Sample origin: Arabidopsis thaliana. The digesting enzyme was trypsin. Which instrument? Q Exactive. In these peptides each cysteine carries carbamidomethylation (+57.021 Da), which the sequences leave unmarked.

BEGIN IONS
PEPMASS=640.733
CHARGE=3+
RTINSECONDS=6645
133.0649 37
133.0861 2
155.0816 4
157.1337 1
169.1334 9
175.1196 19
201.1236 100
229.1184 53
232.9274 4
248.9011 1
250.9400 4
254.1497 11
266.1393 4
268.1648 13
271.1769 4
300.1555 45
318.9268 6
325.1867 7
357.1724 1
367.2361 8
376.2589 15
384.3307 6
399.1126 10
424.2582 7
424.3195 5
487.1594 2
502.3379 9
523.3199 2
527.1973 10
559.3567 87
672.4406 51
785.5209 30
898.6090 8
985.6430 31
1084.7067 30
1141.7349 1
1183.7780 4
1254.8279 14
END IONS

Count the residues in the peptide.
It has 19 residues.

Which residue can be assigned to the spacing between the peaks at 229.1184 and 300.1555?
Observed difference: 71.0371. Matching residue: alanine (A). Residue mass: 71.0371.

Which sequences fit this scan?
#1 DIAIGPVAVVSLLLGTLLR [99%]

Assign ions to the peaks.
155.0816 internal GP, 175.1196 y1, 201.1236 a2, 229.1184 b2, 254.1497 internal GPV, 268.1648 internal IGP, 271.1769 y2-NH3, 300.1555 b3, 325.1867 internal GPVA, 367.2361 internal IGPV, 502.3379 y4, 559.3567 y5, 672.4406 y6, 785.5209 y7, 898.6090 y8, 985.6430 y9, 1084.7067 y10, 1183.7780 y11

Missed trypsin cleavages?
Zero missed sites.